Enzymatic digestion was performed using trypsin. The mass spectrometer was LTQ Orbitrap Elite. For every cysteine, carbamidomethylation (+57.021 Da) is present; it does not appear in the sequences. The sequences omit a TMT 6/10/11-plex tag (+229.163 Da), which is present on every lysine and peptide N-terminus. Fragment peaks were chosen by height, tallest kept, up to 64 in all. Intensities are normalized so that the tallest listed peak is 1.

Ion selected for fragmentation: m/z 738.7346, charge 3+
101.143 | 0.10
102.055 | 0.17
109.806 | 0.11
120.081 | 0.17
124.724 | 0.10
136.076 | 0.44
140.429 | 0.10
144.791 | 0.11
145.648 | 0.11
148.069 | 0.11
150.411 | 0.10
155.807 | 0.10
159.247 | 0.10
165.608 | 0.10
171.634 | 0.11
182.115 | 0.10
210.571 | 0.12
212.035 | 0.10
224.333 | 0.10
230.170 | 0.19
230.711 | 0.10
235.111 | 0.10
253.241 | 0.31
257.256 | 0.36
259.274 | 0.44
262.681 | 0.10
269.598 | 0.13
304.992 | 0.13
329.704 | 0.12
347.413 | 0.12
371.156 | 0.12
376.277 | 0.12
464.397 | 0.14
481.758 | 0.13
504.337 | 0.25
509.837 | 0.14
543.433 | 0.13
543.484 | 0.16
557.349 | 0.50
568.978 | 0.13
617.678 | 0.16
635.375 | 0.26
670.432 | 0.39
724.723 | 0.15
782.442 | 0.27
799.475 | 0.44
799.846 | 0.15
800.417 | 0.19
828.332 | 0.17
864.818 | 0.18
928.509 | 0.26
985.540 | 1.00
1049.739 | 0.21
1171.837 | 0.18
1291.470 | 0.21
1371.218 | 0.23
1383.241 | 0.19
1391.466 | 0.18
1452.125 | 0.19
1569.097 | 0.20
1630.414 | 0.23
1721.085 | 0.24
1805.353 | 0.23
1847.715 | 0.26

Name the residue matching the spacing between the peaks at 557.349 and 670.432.
The gap is 113.083, which matches leucine or isoleucine (L/I), residue mass 113.084.

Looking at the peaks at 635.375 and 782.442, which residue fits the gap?
The gap amounts to 147.067; the matching residue is phenylalanine (F) at residue mass 147.068.

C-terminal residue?
Lysine, K.

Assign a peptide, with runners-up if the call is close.
LVDLEEGYGQVFMQK (almost certain)

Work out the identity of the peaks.
376.277 (y1), 504.337 (y2), 635.375 (y3), 782.442 (y4), 557.349 (b3), 670.432 (b4), 799.475 (b5), 928.509 (b6), 985.540 (b7), 102.055 (immonium E), 120.081 (immonium F), 136.076 (immonium Y), 230.170 (cleaved tag)